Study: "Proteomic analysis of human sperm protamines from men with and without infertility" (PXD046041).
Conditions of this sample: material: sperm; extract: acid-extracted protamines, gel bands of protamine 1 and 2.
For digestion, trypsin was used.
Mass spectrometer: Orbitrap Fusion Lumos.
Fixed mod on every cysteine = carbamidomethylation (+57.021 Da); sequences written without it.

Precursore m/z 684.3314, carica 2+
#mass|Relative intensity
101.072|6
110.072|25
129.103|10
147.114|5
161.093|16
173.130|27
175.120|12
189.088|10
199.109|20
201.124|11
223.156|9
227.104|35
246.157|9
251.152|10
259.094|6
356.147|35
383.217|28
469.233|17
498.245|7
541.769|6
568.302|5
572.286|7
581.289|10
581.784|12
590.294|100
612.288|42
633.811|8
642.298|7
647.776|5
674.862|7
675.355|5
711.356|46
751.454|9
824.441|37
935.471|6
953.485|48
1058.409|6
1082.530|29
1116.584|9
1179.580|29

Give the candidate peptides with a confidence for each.
1) TSPEELVNDHAR, probability 99%

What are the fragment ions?
590.294 -> y10++, 953.485 -> y8+, 711.356 -> y6+, 612.288 -> y5+, 824.441 -> y7+, 356.147 -> int. PEE, 227.104 -> int. PE, 1179.580 -> y10+, 1082.530 -> y9+, 383.217 -> y3+, 110.072 -> imm H, 199.109 -> int. PE-CO, 469.233 -> int. PEEL, 161.093 -> a2+, 581.784 -> y10-NH3++, 175.120 -> y1+, 189.088 -> b2+, 581.289 -> y10-H2O++, 246.157 -> y2+, 633.811 -> y11++, 498.245 -> y4+, 935.471 -> y8-H2O+, 541.769 -> y9++, 259.094 -> int. EE, 568.302 -> int. PEELV

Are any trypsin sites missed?
Missed sites: 0.

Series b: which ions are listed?
b2.

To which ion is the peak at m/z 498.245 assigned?
At m/z 498.245 the ion is y4+, which denotes the last 4 residues (DHAR), charge 1+.

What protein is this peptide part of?
Sperm protein associated with the nucleus on the X chromosome C (SPANXC, Q9NY87), residues 62 to 73; the same sequence is also encoded elsewhere (other genes: 1).